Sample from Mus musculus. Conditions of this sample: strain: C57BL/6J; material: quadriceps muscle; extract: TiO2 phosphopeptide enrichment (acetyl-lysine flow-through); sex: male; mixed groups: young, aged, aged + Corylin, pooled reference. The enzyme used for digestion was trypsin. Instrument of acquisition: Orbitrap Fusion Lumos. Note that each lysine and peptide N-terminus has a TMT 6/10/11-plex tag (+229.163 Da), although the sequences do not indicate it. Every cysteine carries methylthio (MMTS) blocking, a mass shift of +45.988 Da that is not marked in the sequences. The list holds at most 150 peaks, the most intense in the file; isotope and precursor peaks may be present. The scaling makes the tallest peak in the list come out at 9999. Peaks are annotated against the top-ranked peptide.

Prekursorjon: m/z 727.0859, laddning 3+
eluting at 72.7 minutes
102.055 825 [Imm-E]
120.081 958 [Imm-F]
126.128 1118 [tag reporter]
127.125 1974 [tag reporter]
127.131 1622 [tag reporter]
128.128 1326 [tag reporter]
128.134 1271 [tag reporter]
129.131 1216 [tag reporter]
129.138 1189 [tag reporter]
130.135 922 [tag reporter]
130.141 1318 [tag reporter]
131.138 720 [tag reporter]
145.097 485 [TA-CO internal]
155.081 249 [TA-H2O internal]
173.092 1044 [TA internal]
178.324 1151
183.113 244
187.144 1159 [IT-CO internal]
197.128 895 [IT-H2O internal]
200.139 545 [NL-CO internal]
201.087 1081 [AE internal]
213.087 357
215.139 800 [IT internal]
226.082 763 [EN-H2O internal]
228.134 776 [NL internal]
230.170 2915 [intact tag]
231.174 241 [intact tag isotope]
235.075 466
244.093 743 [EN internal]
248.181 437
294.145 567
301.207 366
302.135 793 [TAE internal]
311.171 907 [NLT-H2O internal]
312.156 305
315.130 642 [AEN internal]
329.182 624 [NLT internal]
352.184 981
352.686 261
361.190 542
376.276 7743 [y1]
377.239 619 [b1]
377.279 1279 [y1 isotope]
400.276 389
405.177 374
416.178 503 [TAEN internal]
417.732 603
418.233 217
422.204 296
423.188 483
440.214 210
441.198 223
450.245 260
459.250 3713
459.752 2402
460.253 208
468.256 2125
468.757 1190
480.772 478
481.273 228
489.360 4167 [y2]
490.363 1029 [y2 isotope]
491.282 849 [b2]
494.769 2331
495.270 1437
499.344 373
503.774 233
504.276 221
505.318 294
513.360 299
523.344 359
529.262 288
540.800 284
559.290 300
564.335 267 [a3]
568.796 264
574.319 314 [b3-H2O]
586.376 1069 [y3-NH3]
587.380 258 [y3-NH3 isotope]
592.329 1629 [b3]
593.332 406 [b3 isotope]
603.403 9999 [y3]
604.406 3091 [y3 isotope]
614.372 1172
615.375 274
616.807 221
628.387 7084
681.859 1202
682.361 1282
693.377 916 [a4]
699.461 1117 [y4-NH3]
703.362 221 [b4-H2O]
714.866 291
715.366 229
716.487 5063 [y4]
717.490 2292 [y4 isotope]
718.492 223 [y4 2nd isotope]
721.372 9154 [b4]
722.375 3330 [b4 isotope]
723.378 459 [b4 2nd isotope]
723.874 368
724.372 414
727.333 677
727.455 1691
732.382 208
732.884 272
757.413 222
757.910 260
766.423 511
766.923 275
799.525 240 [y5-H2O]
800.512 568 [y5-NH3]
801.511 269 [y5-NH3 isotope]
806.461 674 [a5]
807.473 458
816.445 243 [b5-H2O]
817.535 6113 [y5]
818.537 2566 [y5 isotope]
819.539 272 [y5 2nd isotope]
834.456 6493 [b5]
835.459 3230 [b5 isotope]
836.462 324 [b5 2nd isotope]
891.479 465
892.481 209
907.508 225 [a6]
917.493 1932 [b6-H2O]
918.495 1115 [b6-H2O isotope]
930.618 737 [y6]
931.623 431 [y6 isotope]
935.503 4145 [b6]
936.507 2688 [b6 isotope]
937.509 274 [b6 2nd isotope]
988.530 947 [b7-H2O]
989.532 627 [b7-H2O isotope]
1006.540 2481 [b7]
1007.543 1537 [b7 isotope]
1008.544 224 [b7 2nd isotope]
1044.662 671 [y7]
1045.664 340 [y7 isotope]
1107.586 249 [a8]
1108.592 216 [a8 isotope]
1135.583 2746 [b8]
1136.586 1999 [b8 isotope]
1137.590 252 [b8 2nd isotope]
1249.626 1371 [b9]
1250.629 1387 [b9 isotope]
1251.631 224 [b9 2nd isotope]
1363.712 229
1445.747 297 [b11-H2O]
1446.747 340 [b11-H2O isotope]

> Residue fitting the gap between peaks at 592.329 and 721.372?
Delta = 129.043; match: glutamate (E) (residue mass 129.043).

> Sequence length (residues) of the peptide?
15 residues in total.

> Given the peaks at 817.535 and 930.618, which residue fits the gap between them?
A gap of 113.083 fits leucine or isoleucine (L/I), residue mass 113.084.

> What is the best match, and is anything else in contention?
FNTEITAENLTINLK
How sure: 0.99